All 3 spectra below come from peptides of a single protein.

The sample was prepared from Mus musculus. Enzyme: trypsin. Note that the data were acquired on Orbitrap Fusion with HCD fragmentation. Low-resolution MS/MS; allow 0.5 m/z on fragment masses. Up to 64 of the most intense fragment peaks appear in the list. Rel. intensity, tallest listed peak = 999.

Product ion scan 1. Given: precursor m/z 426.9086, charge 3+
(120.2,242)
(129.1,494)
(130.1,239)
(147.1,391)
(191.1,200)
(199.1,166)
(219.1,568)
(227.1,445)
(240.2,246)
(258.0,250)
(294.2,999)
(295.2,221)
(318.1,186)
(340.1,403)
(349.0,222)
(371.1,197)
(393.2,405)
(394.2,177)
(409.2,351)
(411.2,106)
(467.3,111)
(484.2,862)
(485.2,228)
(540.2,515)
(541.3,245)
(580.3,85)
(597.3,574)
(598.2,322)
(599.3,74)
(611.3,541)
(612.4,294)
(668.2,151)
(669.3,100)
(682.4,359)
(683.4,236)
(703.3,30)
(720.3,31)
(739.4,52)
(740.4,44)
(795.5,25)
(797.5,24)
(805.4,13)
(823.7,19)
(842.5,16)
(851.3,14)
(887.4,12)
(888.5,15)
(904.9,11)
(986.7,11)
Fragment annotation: 147.1: y1 +K | 294.2: y2 +F | 393.2: y3 +V | 540.2: y4 +F | 611.3: y5 +A | 682.4: y6 +A | 795.5: y7 +L | 258.0: b2 +KE | 484.2: b4 +PE | 597.3: b5 +L | 668.2: b6 +A | 739.4: b7 +A | 129.1: y1-18 | 120.2: imm. F | 485.2: b4+i | 541.3: y4+i
Ranked matches:
* KEPELAAFVFK, 0.99

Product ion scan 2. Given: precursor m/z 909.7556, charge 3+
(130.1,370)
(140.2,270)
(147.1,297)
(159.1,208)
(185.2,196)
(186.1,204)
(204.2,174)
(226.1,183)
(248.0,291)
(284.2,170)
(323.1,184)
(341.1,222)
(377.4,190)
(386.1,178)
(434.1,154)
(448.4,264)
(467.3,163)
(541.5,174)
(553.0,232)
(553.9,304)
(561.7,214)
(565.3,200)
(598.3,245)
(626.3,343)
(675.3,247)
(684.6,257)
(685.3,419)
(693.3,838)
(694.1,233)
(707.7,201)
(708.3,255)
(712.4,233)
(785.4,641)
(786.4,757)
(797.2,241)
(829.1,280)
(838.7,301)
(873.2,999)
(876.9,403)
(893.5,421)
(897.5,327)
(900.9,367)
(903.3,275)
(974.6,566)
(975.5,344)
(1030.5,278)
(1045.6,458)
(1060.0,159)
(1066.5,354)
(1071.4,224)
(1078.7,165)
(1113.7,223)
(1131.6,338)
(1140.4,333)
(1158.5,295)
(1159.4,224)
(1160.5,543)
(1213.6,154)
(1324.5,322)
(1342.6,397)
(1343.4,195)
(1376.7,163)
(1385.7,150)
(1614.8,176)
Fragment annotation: 448.4: y4 | 786.4: y7 +PQL | 974.6: y9 +TS | 1045.6: y10 +A | 1160.5: y11 +D | 1385.7: y13 +PQ | 693.3: y13^2 | 785.4: y15^2 +PS | 829.1: y16^2 +S | 467.3: b4 | 598.3: b5 +M | 685.3: b6 +S | 1071.4: b10 | 1158.5: b11 +S | 1342.6: b13 +PS | 1140.4: b22^2 or b11-18 | 975.5: y9+i | 1159.4: b11+i | 1343.4: b13+i
Ranked matches:
* SLHEMSPSDSSPSPQDATSPQLATTR, 0.99

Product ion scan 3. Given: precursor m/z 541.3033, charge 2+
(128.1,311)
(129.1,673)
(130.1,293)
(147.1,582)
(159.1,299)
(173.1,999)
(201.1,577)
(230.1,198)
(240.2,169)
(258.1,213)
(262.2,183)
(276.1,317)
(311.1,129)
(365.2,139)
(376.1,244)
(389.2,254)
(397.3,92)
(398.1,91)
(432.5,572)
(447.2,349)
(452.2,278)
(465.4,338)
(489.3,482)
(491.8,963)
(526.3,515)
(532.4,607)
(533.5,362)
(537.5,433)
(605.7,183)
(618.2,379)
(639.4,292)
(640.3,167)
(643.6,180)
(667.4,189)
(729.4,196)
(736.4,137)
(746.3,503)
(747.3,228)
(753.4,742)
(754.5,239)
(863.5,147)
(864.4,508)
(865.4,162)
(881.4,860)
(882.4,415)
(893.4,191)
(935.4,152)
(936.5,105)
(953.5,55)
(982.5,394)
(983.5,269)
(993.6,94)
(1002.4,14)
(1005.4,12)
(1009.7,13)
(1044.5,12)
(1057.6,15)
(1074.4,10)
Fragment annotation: 147.1: y1 +K | 276.1: y2 +E | 389.2: y3 +I | 526.3: y4 +H | 639.4: y5 +I | 753.4: y6 +N | 881.4: y7 +Q | 982.5: y8 +T | 491.8: y8^2 | 201.1: b2 +VT | 935.4: b8 | 129.1: y1-18 | 258.1: y2-18 | 736.4: y6-17 | 863.5: y7-18 | 311.1: b3-18 | 173.1: a2 | 532.4: precursor-18^2 | 754.5: y6+i | 882.4: y7+i | 936.5: b8+i | 983.5: y8+i
Ranked matches:
* VTQNIHIEK, 0.99

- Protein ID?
  Rho guanine nucleotide exchange factor TIAM1 (Tiam1, Q60610).